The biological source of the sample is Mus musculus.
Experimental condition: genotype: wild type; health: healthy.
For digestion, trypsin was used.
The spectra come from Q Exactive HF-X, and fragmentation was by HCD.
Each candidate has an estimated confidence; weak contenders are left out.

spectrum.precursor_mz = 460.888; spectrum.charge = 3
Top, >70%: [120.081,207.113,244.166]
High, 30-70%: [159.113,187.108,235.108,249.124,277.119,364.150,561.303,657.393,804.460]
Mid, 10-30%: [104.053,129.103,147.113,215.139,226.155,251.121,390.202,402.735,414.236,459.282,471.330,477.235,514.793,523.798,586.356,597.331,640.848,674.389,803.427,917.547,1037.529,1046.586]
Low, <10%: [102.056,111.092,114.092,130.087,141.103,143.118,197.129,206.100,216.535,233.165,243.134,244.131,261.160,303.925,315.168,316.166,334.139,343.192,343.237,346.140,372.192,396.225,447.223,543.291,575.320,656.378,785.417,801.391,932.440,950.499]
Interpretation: MFGLMN[Deamidated]SHAMLK
Posterior probability: 0.40
Precursor neutral mass: 1379.642 Da
Explained peaks: 147.11 y_1; 801.39 y_7; 932.44 y_8; 129.10 y_1-H2O; 130.09 y_1-NH3; 251.12 a_2; 104.05 immonium M; 120.08 immonium F